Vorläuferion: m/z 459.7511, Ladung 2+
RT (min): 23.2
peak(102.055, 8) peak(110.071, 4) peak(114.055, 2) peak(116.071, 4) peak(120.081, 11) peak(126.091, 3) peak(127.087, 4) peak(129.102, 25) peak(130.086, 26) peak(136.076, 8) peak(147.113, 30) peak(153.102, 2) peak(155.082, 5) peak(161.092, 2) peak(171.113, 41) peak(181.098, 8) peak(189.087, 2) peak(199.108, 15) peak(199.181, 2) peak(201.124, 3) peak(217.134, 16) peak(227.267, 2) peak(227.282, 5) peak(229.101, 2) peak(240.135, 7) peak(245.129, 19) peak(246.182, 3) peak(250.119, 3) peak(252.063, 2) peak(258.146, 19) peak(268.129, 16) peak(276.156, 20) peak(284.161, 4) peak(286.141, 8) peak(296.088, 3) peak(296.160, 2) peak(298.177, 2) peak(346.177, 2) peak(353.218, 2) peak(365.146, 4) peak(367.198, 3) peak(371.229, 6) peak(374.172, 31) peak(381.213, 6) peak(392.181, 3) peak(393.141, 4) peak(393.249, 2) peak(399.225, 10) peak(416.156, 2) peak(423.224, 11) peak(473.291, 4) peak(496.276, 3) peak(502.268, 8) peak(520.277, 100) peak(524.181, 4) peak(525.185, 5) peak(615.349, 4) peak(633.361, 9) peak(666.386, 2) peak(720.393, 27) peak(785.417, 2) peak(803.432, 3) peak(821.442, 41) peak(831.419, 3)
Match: PTSLPFEK
Estimated probability: 0.99
Not ruled out: n/a
Modified residues: none
Calculated monoisotopic mass: 917.4858 Da
Explained intensity: 83%
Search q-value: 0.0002
Observed mass: 917.488 Da
Annotated peaks:
- y4, 520.277
- a2, 171.113
- y7, 821.442
- internal-PFE, 374.172
- y1, 147.113
- y6, 720.393
- y1-NH3, 130.086
- y1-H2O, 129.102
- y2, 276.156
- internal-PF, 245.129
- a3, 258.146
- b3-H2O, 268.129
- internal-PF-CO, 217.134
- b2, 199.108
- Imm-F, 120.081
- y3, 423.224
- b4, 399.225
- y5, 633.361
- b3, 286.141
- y4-H2O, 502.268
- b2-H2O, 181.098
- Imm-E, 102.055
- a4, 371.229
- b4-H2O, 381.213
- y5-H2O, 615.349
- internal-SL, 201.124
- b5, 496.276
- y7-H2O, 803.432
- internal-SLP, 298.177
- internal-TS, 189.087
- internal-TS-CO, 161.092

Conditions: Digest: trypsin. Fragmentation was carried out by HCD.